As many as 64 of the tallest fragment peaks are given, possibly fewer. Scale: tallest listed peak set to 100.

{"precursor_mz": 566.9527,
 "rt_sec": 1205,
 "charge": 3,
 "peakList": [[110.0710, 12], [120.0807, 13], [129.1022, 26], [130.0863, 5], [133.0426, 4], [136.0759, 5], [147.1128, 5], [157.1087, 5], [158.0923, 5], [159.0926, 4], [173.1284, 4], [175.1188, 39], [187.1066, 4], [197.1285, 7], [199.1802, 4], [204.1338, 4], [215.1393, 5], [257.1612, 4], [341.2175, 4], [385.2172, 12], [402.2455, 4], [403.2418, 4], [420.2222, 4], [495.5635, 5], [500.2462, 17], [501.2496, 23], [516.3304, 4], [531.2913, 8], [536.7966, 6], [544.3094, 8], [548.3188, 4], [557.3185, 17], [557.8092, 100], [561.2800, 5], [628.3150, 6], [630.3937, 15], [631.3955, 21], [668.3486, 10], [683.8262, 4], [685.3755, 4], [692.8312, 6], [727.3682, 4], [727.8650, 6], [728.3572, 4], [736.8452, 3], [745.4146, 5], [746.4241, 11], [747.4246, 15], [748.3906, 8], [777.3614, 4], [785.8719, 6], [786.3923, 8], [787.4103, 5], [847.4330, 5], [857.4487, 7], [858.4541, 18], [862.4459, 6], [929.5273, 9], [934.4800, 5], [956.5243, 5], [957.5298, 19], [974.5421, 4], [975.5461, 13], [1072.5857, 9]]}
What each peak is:
- y1 +R, 175.1188
- y3 +NI, 402.2455
- y4 +E, 531.2913
- y5 +H, 668.3486
- y10++, 628.3150
- y11++ +E, 692.8312
- y12++ +W, 785.8719
- b2++ +KW, 158.0923
- y1-H2O, 157.1087
- y3-NH3, 385.2172
- y11-H2O++, 683.8262
- y12-NH3++, 777.3614
- p-NH3+++, 561.2800
- int LC(cam)NI, 501.2496
- immonium H, 110.0710
- immonium C(cam), 133.0426
- immonium W, 159.0926
Ranking:
1. KWESLC(cam)NIHENIR	0.99
Mods: carbamidomethylation on C6
Chemical formula: C73H115N23O22S
Calculated mass: 1697.8308 Da

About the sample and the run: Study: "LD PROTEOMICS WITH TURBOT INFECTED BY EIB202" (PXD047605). Sample origin: Scophthalmus maximus. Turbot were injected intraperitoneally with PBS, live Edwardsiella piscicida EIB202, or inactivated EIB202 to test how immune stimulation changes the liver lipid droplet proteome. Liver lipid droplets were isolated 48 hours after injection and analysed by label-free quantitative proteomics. The protein sample was treated with trypsin for digestion. How were the spectra acquired? On Q Exactive HF, using HCD.